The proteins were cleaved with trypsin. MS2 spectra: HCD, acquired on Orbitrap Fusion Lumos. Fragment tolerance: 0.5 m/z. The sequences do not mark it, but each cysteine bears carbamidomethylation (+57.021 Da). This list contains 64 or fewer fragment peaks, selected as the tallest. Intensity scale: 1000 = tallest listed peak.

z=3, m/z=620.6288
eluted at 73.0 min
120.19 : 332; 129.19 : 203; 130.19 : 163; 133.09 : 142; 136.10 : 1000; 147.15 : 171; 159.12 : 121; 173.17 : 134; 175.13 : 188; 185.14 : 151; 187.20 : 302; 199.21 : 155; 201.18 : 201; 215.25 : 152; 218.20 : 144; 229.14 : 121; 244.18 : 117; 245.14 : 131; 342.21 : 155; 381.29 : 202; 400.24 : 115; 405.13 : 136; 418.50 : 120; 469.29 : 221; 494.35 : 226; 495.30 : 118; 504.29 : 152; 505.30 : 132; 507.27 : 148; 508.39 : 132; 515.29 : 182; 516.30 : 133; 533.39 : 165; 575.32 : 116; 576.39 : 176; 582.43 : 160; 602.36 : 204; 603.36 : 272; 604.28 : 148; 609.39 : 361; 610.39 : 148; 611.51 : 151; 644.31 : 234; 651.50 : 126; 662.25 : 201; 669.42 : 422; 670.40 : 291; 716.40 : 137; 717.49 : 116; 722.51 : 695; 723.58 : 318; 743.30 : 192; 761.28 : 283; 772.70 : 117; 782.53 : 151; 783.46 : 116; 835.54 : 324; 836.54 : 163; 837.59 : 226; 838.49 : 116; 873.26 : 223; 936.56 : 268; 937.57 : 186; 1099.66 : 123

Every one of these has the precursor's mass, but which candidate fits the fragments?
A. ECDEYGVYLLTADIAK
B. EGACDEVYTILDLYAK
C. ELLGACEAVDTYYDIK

B
Matched fragment ions of the b and y series: 5 for A, 15 for B and 4 for C.

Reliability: 99%
Peak assignments:
- 129.19: y1-H2O
- 136.10: imm(Y)
- 147.15: y1
- 159.12: a2
- 187.20: b2
- 201.18: y2-NH3
- 218.20: y2
- 381.29: y3
- 418.50: y7^2+
- 494.35: y4
- 504.29: b9-H2O^2+
- 609.39: y5
- 610.39: y5 13C
- 662.25: b6
- 722.51: y6
- 723.58: y6 13C
- 743.30: b7-H2O
- 761.28: b7
- 835.54: y7
- 836.54: y7 13C
- 837.59: y14^2+
- 936.56: y8
- 937.57: y8 13C
- 1099.66: y9